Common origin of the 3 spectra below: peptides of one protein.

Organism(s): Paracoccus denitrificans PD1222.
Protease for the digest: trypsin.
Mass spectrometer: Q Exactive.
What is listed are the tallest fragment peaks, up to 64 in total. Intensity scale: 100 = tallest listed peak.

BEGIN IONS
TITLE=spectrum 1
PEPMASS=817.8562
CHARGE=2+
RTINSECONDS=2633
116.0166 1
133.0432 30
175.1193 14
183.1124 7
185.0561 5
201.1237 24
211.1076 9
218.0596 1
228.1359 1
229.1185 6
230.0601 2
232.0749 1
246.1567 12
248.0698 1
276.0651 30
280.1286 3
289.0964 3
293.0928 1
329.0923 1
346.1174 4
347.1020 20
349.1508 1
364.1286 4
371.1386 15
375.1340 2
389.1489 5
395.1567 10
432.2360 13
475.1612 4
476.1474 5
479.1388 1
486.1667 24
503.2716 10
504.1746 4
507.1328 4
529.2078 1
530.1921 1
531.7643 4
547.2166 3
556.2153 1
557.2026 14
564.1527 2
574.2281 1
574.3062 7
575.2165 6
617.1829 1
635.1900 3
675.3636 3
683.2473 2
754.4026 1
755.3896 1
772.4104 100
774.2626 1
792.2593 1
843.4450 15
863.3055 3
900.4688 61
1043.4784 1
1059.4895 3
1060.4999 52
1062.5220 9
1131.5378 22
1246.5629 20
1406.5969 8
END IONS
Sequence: EVC(cam)DAC(cam)GAPTAAWAR
Certainty: confident, 99%
Other possibilities: n/a
Ions assigned:
175.1193	y1+
246.1567	y2+
432.2360	y3+
503.2716	y4+
574.3062	y5+
675.3636	y6+
772.4104	y7+
843.4450	y8+
900.4688	y9+
1060.4999	y10+
1131.5378	y11+
1246.5629	y12+
1406.5969	y13+
229.1185	b2+
389.1489	b3+
504.1746	b4+
575.2165	b5+
792.2593	b7+
863.3055	b8+
754.4026	y7-H2O+
755.3896	y7-NH3+
1043.4784	y10-NH3+
211.1076	b2-H2O+
371.1386	b3-H2O+
486.1667	b4-H2O+
557.2026	b5-H2O+
774.2626	b7-H2O+
201.1237	a2+
547.2166	a5+
218.0596	internal C(cam)G
232.0749	internal AC(cam)
248.0698	internal C(cam)D-CO
276.0651	internal C(cam)D
289.0964	internal AC(cam)G
347.1020	internal C(cam)DA
375.1340	internal VC(cam)D
507.1328	internal C(cam)DAC(cam)
133.0432	C(cam) immonium

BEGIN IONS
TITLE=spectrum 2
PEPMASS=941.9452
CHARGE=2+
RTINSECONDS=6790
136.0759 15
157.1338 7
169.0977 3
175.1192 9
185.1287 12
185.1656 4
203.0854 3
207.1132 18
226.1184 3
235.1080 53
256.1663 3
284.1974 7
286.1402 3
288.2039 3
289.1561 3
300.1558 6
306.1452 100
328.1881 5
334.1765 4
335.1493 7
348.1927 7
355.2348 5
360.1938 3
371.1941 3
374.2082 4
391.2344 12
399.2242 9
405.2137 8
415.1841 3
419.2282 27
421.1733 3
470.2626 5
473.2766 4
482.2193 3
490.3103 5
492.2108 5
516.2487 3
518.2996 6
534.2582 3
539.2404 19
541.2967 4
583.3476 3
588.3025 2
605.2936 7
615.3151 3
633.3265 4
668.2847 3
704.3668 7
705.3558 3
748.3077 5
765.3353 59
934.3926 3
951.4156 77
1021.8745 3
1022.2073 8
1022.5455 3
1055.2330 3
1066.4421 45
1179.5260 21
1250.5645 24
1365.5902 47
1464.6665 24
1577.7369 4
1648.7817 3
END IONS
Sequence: AYALVDAIDWPEGFC(cam)R
Certainty: confident, 99%
Other possibilities: n/a
Ions assigned:
175.1192	y1+
335.1493	y2+
482.2193	y3+
539.2404	y4+
668.2847	y5+
765.3353	y6+
951.4156	y7+
1066.4421	y8+
1179.5260	y9+
1250.5645	y10+
1365.5902	y11+
1464.6665	y12+
1577.7369	y13+
1648.7817	y14+
235.1080	b2+
306.1452	b3+
419.2282	b4+
518.2996	b5+
633.3265	b6+
704.3668	b7+
748.3077	y6-NH3+
934.3926	y7-NH3+
615.3151	b6-H2O+
207.1132	a2+
391.2344	a4+
157.1338	internal AL-CO
185.1287	internal AL
284.1974	internal ALV
286.1402	internal VDA
300.1558	internal DAI
328.1881	internal LVD
348.1927	internal YAL
399.2242	internal ALVD
415.1841	internal DAID
136.0759	Y immonium

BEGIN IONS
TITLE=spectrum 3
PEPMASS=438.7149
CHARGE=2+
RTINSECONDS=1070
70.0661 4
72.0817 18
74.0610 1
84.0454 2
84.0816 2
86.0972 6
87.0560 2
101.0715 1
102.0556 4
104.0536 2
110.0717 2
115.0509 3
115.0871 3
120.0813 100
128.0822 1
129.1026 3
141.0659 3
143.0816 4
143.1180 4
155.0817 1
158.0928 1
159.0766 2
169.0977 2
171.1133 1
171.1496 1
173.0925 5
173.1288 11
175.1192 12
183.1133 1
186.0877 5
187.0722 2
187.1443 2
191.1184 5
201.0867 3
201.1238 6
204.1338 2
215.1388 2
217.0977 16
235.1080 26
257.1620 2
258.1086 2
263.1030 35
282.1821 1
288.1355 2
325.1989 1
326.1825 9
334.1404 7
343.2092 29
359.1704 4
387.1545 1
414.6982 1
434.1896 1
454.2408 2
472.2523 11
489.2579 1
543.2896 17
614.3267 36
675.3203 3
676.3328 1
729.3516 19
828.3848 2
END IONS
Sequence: FDAAEPAR
Certainty: confident, 99%
Other possibilities: n/a
Ions assigned:
175.1192	y1+
343.2092	y3+
472.2523	y4+
543.2896	y5+
614.3267	y6+
729.3516	y7+
263.1030	b2+
334.1404	b3+
158.0928	y1-NH3+
325.1989	y3-H2O+
326.1825	y3-NH3+
454.2408	y4-H2O+
235.1080	a2+
115.0871	internal AA-CO
143.0816	internal AA
159.0766	internal DA-CO
169.0977	internal PA
173.0925	internal AE-CO
187.0722	internal DA
201.0867	internal AE
258.1086	internal DAA
387.1545	internal DAAE
70.0661	P immonium
84.0454	E-H2O immonium
102.0556	E immonium
120.0813	F immonium

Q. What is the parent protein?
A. Phosphoribosylamine--glycine ligase (purD, A1B9A1).

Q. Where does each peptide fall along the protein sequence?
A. EVCDACGAPTAAWAR (108-122), FDAAEPAR (123-130), AYALVDAIDWPEGFCR (397-412).

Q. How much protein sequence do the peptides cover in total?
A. 9% (39 of 420 residues).